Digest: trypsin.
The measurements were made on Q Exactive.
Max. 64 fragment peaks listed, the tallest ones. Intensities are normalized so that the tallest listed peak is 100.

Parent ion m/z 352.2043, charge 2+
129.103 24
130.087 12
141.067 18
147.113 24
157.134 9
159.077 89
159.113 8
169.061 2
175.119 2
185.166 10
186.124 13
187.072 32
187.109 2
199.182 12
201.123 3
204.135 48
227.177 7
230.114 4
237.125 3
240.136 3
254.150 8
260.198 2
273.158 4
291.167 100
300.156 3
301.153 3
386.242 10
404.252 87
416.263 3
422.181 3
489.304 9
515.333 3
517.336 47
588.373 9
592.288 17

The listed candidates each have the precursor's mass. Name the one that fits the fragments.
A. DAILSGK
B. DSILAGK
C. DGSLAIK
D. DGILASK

A fits best.

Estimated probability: 0.99
Peak annotations:
- y1-H2O, 129.103
- y1-NH3, 130.087
- y1, 147.113
- a2, 159.077
- b2-H2O, 169.061
- y2-H2O, 186.124
- b2, 187.072
- y2-NH3, 187.109
- IL-CO internal, 199.182
- LS internal, 201.123
- y2, 204.135
- IL internal, 227.177
- y3-H2O, 273.158
- y3, 291.167
- b3, 300.156
- y4-H2O, 386.242
- y4, 404.252
- y5, 517.336
- y6, 588.373